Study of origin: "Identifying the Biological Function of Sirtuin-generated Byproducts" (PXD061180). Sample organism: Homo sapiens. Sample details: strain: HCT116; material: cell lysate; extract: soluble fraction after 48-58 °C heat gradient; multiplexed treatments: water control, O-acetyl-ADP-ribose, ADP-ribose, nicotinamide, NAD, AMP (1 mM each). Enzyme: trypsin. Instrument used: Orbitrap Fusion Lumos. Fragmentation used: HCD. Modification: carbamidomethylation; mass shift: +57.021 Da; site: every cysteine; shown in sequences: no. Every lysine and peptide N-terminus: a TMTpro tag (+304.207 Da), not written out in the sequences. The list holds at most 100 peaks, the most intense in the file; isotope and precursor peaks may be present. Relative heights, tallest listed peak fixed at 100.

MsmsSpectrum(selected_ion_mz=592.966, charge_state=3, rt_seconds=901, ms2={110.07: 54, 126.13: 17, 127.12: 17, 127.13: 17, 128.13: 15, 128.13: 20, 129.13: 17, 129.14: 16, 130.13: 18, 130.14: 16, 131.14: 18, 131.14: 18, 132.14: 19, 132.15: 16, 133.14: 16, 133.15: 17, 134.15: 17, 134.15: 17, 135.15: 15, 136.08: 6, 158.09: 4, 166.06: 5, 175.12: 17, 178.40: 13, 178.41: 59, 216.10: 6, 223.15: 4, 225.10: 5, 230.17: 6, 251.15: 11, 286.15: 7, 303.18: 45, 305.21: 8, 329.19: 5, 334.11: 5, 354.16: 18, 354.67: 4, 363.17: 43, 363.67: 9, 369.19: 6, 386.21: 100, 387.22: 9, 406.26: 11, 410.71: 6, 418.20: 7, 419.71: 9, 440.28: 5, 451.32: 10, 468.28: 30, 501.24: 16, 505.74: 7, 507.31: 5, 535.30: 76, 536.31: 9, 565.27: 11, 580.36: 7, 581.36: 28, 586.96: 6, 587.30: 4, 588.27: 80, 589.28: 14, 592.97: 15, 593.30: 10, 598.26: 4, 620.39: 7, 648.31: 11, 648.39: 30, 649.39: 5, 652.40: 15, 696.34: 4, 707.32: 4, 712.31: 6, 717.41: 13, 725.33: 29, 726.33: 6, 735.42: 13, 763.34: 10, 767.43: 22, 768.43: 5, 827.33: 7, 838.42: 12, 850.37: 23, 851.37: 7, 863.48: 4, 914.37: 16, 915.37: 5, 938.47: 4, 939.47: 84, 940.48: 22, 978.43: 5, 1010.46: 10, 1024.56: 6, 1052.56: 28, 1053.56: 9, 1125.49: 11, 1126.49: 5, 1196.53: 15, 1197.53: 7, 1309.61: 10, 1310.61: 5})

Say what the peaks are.
175.12 [y1], 329.19 [y3], 386.21 [y4], 501.24 [y5], 588.27 [y6], 725.33 [y7], 363.17 [y7^2+], 838.42 [y8], 419.71 [y8^2+], 1010.46 [y10], 505.74 [y10^2+], 1125.49 [y11], 1196.53 [y12], 1309.61 [y13], 468.28 [b1], 581.36 [b2], 652.40 [b3], 767.43 [b4], 939.47 [b6], 1052.56 [b7], 696.34 [b10^2+], 158.09 [y1-17], 369.19 [y4-17], 707.32 [y7-18], 354.16 [y7-18^2+], 410.71 [y8-18^2+], 440.28 [a1], 1024.56 [a7], 586.96 [precursor-18^3+], 592.97 [precursor^3+], 223.15 [LH-28 internal], 225.10 [HS internal], 251.15 [LH internal], 110.07 [H immonium], 136.08 [Y immonium], 305.21 [tag ion], 126.13 [reporter ion], 127.12 [reporter ion], 127.13 [reporter ion], 128.13 [reporter ion], 128.13 [reporter ion], 129.13 [reporter ion], 129.14 [reporter ion], 130.13 [reporter ion], 130.14 [reporter ion], 131.14 [reporter ion], 131.14 [reporter ion], 132.14 [reporter ion], 132.15 [reporter ion], 133.14 [reporter ion], 133.15 [reporter ion], 134.15 [reporter ion], 134.15 [reporter ion], 135.15 [reporter ion], 354.67 [y7-18^2+ iso1], 363.67 [y7^2+ iso1], 387.22 [y4 iso1], 587.30 [precursor-18^3+ iso1], 589.28 [y6 iso1], 593.30 [precursor^3+ iso1], 726.33 [y7 iso1], 768.43 [b4 iso1], 940.48 [b6 iso1], 1053.56 [b7 iso1], 1126.49 [y11 iso1], 1197.53 [y12 iso1], 1310.61 [y13 iso1]

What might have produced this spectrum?
YLADGDLHSDGPGR
Estimated confidence: 99%